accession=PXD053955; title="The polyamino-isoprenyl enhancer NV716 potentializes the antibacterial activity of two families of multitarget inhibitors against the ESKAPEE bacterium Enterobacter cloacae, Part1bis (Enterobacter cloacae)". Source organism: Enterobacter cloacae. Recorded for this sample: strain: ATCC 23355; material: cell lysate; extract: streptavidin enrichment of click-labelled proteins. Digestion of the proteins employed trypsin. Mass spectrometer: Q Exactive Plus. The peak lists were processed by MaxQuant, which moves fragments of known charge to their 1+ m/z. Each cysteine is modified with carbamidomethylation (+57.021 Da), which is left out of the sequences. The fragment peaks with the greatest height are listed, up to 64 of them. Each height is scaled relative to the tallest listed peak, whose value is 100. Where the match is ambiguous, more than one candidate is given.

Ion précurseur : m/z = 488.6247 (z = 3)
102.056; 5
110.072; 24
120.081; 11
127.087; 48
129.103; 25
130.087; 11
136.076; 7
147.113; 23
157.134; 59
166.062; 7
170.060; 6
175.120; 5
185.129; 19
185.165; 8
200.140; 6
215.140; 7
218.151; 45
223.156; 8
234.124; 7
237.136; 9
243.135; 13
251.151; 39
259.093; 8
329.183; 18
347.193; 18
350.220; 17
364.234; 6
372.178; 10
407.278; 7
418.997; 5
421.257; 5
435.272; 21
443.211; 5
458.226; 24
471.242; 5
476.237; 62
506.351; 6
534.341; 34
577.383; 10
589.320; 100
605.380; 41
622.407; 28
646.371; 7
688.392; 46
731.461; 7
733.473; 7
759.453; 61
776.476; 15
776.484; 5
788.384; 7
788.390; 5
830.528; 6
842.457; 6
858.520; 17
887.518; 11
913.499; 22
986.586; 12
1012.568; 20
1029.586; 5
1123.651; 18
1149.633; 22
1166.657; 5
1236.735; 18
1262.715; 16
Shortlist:
1) ALLHVAK[Carbamyl]VIEEAK: fairly confident
Formula: C66H114N18O19
Calculated mass: 1462.8508 Da
Precursor mass error: +1.0 ppm
Intensity explained: 78%
Bonds covered: 11 of 12
Neutral mass: 1462.852 Da
Residues whose order the peaks leave open: A1-L2
Ions assigned: Imm-E 102.056 | Imm-H 110.072 | y1-H2O 129.103 | y1-NH3 130.087 | y1 147.113 | a2 157.134 | b2 185.129 | y2-H2O 200.140 | int(IE-CO) 215.140 | y2 218.151 | int(LH-CO) 223.156 | int(HV) 237.136 | int(IE) 243.135 | int(LH) 251.151 | int(EE) 259.093 | y3-H2O 329.183 | y3 347.193 | int(LHV) 350.220 | int(LLH) 364.234 | int(IEE) 372.178 | a4 407.278 | int(LHVA) 421.257 | b4 435.272 | y4-H2O 458.226 | y4 476.237 | b5 534.341 | a6 577.383 | y5 589.320 | b6 605.380 | y6 688.392 | b7-NH3 759.453 | b7 776.476 | y7-NH3 842.457 | b8-NH3 858.520 | y8-NH3 913.499 | y9-NH3 1012.568 | y10-NH3 1149.633 | y10 1166.657 | y11-NH3 1262.715